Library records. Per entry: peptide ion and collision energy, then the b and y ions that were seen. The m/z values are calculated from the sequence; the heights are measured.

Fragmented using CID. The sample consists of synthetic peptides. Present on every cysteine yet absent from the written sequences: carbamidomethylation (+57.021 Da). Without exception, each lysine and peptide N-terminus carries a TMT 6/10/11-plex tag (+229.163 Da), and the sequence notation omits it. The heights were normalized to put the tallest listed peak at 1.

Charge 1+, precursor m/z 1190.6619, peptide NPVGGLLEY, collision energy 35
344.21 ... 0.070 b1
424.21 ... 0.030 y3
441.27 ... 0.050 b2
537.29 ... 0.050 y4
540.33 ... 0.190 b3
597.36 ... 0.120 b4
651.33 ... 0.010 y6
654.38 ... 0.220 b5
767.46 ... 0.500 b6
847.46 ... 0.310 y8
880.55 ... 0.540 b7
1009.59 ... 1.000 b8

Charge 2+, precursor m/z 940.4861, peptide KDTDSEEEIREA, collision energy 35
375.20 ... 0.020 y3
438.21 ... 0.010 y7++
488.28 ... 0.320 y4
539.24 ... 0.010 y9++
567.81 ... 0.030 b6++
587.43 ... 0.110 b1
617.33 ... 0.110 y5
632.33 ... 0.050 b7++
647.28 ... 0.010 y11++
696.85 ... 0.260 b8++
702.46 ... 0.530 b2
746.37 ... 0.170 y6
753.39 ... 0.080 b9++
803.50 ... 0.080 b3
831.44 ... 0.280 b10++
875.41 ... 0.160 y7
895.96 ... 0.490 b11++
918.53 ... 1.000 b4
962.44 ... 0.890 y8
1005.56 ... 0.010 b5
1077.47 ... 0.030 y9
1134.60 ... 0.150 b6
1178.52 ... 0.440 y10
1263.65 ... 0.100 b7
1293.54 ... 0.110 y11
1392.69 ... 0.240 b8
1505.77 ... 0.020 b9

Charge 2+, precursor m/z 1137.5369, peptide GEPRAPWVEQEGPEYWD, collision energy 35
416.23 ... 0.170 b2
561.82 ... 0.020 b8++
612.23 ... 0.020 y4
626.34 ... 0.050 b9++
669.39 ... 0.080 b4
690.37 ... 0.070 b10++
709.28 ... 0.050 y5
740.43 ... 0.110 b5
754.89 ... 0.250 b11++
766.30 ... 0.050 y6
783.40 ... 0.130 b12++
831.93 ... 0.050 b13++
837.48 ... 0.020 b6
881.40 ... 0.010 y14++
895.35 ... 0.030 y7
896.45 ... 1.000 b14++
929.92 ... 0.010 y15++
977.98 ... 0.830 b15++
1023.41 ... 0.130 y8
1071.02 ... 0.540 b16++
1122.63 ... 0.070 b8
1251.52 ... 0.250 y10
1379.73 ... 0.110 b10
1508.77 ... 0.270 b11
1534.65 ... 0.030 y12
1565.79 ... 0.110 b12
1605.69 ... 0.020 y13
1791.89 ... 0.030 b14
1858.84 ... 0.220 y15
1954.95 ... 0.010 b15

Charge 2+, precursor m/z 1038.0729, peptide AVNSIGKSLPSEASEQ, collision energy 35
301.21 ... 0.030 b1
400.28 ... 0.050 b2
514.32 ... 0.040 b3
563.23 ... 0.010 y5
601.35 ... 0.170 b4
608.38 ... 0.080 b8++
650.26 ... 0.010 y6
664.92 ... 0.350 b9++
713.45 ... 0.030 b10++
714.43 ... 0.100 b5
747.32 ... 0.670 y7
756.96 ... 0.070 b11++
771.46 ... 0.050 b6
821.48 ... 0.410 b12++
857.00 ... 0.370 b13++
860.40 ... 0.080 y8
900.52 ... 0.210 b14++
947.43 ... 0.040 y9
965.04 ... 1.000 b15++
1128.71 ... 0.210 b7
1215.75 ... 0.230 b8
1304.69 ... 0.040 y10
1328.83 ... 0.600 b9
1361.71 ... 0.160 y11
1474.80 ... 0.040 y12
1512.92 ... 0.010 b11
1561.83 ... 0.070 y13
1641.96 ... 0.020 b12
1675.87 ... 0.060 y14
1774.94 ... 0.030 y15

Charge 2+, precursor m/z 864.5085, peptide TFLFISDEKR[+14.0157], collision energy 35
331.22 ... 0.120 b1
478.29 ... 0.250 b2
495.79 ... 0.010 y6++
546.39 ... 0.660 y2
569.33 ... 0.020 y7++
591.37 ... 0.390 b3
625.87 ... 0.010 y8++
675.44 ... 0.860 y3
699.40 ... 0.100 y9++
738.44 ... 0.470 b4
770.44 ... 0.200 b9++
790.46 ... 0.110 y4
851.52 ... 0.290 b5
877.49 ... 0.220 y5
938.55 ... 0.100 b6
990.58 ... 0.240 y6
1053.58 ... 1.000 b7
1137.65 ... 0.380 y7
1182.62 ... 0.460 b8
1250.73 ... 0.180 y8
1397.80 ... 0.140 y9
1539.88 ... 0.120 b9

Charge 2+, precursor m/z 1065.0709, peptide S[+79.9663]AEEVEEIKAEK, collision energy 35
376.28 ... 0.270 y1
397.17 ... 0.030 b1
505.32 ... 0.040 y2
576.36 ... 0.140 y3
588.37 ... 0.020 y6++
597.25 ... 0.040 b3
652.89 ... 0.010 y7++
702.43 ... 0.040 y8++
726.29 ... 0.060 b4
766.95 ... 0.060 y9++
777.40 ... 0.010 b9++
812.92 ... 0.150 b10++
825.36 ... 0.080 b5
831.47 ... 0.040 y10++
866.99 ... 0.240 y11++
877.44 ... 1.000 b11++
933.61 ... 0.170 y4
954.40 ... 0.090 b6
1046.70 ... 0.330 y5
1083.44 ... 0.030 b7
1175.74 ... 0.120 y6
1196.53 ... 0.060 b8
1304.78 ... 0.090 y7
1403.85 ... 0.100 y8
1532.89 ... 0.090 y9
1553.79 ... 0.030 b9
1624.82 ... 0.010 b10
1661.94 ... 0.040 y10
1732.97 ... 0.060 y11
1753.87 ... 0.060 b11

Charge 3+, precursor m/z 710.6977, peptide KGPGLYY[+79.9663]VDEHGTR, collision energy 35
294.22 ... 0.020 b1++
322.73 ... 0.050 b2++
333.19 ... 0.040 y3
357.66 ... 0.010 y6++
371.25 ... 0.010 b3++
399.77 ... 0.110 b4++
407.20 ... 0.020 y7++
456.31 ... 0.160 b5++
470.25 ... 0.220 y4
528.71 ... 0.020 y8++
537.84 ... 0.190 b6++
587.43 ... 0.070 b1
599.29 ... 0.450 y5
610.24 ... 0.040 y9++
644.45 ... 0.060 b2
659.35 ... 0.200 b7++
666.78 ... 0.030 y10++
695.30 ... 0.040 y11++
714.32 ... 0.010 y6
743.82 ... 0.010 y12++
766.40 ... 1.000 b9++
772.33 ... 0.030 y13++
798.52 ... 0.020 b4
813.38 ... 0.040 y7
830.92 ... 0.120 b10++
899.45 ... 0.040 b11++
911.61 ... 0.040 b5
927.96 ... 0.020 b12++
978.49 ... 0.070 b13++
1056.41 ... 0.030 y8
1074.67 ... 0.010 b6
1219.48 ... 0.030 y9
1486.64 ... 0.010 y12

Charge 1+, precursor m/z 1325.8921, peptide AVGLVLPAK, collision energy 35
376.28 ... 0.040 y1
400.28 ... 0.050 b2
447.31 ... 0.020 y2
457.30 ... 0.200 b3
544.37 ... 0.690 y3
570.38 ... 0.430 b4
657.45 ... 0.370 y4
669.45 ... 0.740 b5
756.52 ... 0.100 y5
782.53 ... 1.000 b6
869.60 ... 0.030 y6
879.59 ... 0.030 b7
926.62 ... 0.220 y7
950.62 ... 0.130 b8
1025.69 ... 0.170 y8

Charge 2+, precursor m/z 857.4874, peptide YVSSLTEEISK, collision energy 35
376.28 ... 0.340 y1
393.23 ... 0.620 b1
463.31 ... 0.650 y2
492.30 ... 0.510 b2
576.39 ... 0.620 y3
579.33 ... 0.310 b3
666.37 ... 0.390 b4
705.43 ... 0.500 y4
779.45 ... 0.540 b5
834.48 ... 0.440 y5
880.50 ... 0.230 b6
935.52 ... 0.740 y6
1009.54 ... 0.390 b7
1048.61 ... 0.300 y7
1135.64 ... 0.370 y8
1138.58 ... 0.700 b8
1222.67 ... 1.000 y9
1251.67 ... 0.470 b9
1321.74 ... 0.630 y10
1338.70 ... 0.190 b10